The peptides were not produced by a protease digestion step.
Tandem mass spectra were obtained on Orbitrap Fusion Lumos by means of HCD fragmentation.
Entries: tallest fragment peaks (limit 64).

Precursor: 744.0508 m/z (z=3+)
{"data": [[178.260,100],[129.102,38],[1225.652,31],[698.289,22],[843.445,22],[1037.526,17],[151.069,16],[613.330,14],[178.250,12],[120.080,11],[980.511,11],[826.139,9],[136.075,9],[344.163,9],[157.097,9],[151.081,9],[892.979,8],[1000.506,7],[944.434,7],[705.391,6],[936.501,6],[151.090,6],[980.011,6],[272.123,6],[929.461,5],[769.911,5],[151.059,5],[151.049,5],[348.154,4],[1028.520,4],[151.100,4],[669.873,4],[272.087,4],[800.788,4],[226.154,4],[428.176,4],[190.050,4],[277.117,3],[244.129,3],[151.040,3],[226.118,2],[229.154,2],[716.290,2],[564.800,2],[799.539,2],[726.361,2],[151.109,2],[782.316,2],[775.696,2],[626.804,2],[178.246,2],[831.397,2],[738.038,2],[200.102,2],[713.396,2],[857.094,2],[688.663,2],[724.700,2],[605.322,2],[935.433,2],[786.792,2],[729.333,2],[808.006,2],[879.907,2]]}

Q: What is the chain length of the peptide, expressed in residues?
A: Peptide length = 21 residues.

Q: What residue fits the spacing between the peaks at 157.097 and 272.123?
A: The observed gap, 115.026, agrees with the residue mass of aspartate (D), 115.027.

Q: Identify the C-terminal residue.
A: R, arginine.

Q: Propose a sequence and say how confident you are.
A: GVDSSVFEALPKASEQAELPR
Certainty: confident, 99%
Alternative assignments: n/a

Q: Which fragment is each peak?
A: y6 (713.40), y8 (929.46), y9 (1000.51), y10^2 (564.80), y11 (1225.65), y11^2 (613.33), y12^2 (669.87), y13^2 (705.39), y14^2 (769.91), y15^2 (843.45), y16^2 (892.98), y17^2 (936.50), y18^2 (980.01), y19^2 (1037.53), b2 (157.10), b3 (272.12), b20^2 (1028.52), b5-H2O (428.18), a2 (129.10), a3 (244.13), internal QA (200.10), internal PK (226.15), internal FE (277.12), internal FEA (348.15), Imm-F (120.08), y18^2 iso1 (980.51)

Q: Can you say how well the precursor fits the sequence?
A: Error +1.3 ppm vs. calculated m/z 744.0499.

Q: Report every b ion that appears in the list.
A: b2, b3 and b20.

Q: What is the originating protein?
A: Out at first protein homolog (OAF, Q86UD1), residues 183 to 203.